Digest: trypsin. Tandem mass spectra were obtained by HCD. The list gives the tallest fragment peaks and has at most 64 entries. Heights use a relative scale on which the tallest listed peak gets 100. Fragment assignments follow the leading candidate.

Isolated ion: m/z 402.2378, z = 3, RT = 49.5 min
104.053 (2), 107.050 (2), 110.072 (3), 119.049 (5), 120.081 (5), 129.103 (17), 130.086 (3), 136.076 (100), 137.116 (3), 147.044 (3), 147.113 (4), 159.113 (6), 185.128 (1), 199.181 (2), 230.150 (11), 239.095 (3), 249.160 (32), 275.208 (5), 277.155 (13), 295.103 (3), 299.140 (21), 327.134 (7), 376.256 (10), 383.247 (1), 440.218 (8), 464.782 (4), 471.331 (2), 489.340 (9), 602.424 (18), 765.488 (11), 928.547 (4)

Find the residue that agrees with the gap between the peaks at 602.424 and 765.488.
The difference is 163.064, which corresponds to tyrosine (Y), residue mass 163.063.

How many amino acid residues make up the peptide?
Number of residues: 9.

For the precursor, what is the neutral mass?
The calculation (m/z − 1.00728) × 3 returns 1203.692 Da.

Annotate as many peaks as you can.
129.103 y(1)-H2O
130.086 y(1)-NH3
136.076 immonium Y
147.113 y(1)
230.150 TK internal
249.160 a(2)
275.208 y(2)
277.155 b(2)
299.140 YY-CO internal
327.134 YY internal
376.256 y(3)
383.247 y(6)^2
440.218 b(3)
464.782 y(7)^2
471.331 y(4)-H2O
489.340 y(4)
602.424 y(5)
765.488 y(6)
928.547 y(7)

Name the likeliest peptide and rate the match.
{"YIYYLITKK": "99%"}

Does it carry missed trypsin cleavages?
Number missed: 1, directly after K8.